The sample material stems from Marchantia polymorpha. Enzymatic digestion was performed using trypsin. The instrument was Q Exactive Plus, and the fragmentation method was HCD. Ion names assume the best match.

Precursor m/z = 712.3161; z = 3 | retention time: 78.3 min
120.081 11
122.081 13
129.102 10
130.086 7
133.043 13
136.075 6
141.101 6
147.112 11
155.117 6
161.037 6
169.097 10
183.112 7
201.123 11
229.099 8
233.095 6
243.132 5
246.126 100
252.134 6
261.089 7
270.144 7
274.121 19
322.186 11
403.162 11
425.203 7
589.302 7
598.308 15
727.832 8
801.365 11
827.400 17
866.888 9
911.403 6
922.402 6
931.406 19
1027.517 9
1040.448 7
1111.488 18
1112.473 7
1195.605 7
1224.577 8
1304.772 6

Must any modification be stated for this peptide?
Yes: carbamidomethylation on C1.

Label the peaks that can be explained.
y1+ +K 147.112, y3+ +YD 425.203, y7+ 911.403, y8+ +E 1040.448, y9+ +A 1111.488, y10+ +I 1224.577, y12++ +TE 727.832, y13++ +F 801.365, y14++ +M 866.888, y15++ +E 931.406, b2+ +C[+57.0215]I 274.121, b3+ +E 403.162, y1-H2O+ 129.102, y1-NH3+ 130.086, y15-H2O++ 922.402, a1+ 133.043, a2+ 246.126, int(EM-CO) 233.095, int(IE) 243.132, int(EM) 261.089, immonium F 120.081, immonium Y 136.075

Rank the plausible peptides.
  C[+57.0215]IEMFTEIAENKEDYDK | very strong, 99%